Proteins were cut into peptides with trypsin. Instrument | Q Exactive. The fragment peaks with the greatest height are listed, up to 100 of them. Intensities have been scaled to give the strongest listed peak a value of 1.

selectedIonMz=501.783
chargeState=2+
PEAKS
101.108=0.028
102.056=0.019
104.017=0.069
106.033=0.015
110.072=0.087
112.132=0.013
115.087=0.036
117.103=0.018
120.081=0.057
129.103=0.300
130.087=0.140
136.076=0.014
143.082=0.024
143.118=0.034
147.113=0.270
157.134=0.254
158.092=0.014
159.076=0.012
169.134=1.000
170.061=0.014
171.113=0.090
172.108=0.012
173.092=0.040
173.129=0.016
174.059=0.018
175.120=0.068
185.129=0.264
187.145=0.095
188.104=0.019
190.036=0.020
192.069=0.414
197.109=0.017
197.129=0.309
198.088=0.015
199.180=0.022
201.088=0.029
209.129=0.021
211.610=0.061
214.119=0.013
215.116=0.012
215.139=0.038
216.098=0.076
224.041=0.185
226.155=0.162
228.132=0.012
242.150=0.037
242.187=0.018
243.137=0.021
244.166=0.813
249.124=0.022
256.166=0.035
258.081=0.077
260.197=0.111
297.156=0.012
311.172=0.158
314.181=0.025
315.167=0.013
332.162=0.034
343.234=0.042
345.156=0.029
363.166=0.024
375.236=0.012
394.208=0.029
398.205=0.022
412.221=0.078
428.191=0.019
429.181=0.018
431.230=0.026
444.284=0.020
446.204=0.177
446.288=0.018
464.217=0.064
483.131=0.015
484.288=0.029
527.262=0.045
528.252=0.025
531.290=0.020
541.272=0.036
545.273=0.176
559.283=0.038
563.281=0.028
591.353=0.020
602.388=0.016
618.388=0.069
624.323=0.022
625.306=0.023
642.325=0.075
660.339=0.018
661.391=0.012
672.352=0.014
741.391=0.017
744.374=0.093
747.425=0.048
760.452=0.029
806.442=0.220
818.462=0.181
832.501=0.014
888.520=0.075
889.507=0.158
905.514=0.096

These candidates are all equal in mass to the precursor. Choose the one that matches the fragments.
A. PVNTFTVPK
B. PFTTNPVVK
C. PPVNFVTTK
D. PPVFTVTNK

A - PVNTFTVPK.

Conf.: 99%
Explained peaks: 147.113 is y1 | 244.166 is y2 | 343.234 is y3 | 444.284 is y4 | 591.353 is y5 | 806.442 is y7 | 905.514 is y8 | 197.129 is b2 | 311.172 is b3 | 412.221 is b4 | 559.283 is b5 | 660.339 is b6 | 129.103 is y1-H2O | 130.087 is y1-NH3 | 226.155 is y2-H2O | 394.208 is b4-H2O | 541.272 is b5-H2O | 642.325 is b6-H2O | 741.391 is b7-H2O | 169.134 is a2 | 531.290 is a5 | 188.104 is NT-CO internal | 198.088 is NT-H2O internal | 214.119 is VN internal | 216.098 is NT internal | 249.124 is TF internal | 297.156 is VNT-H2O internal | 315.167 is VNT internal | 345.156 is NTF-H2O internal | 363.166 is NTF internal | 464.217 is NTFT internal | 101.108 is K immonium | 120.081 is F immonium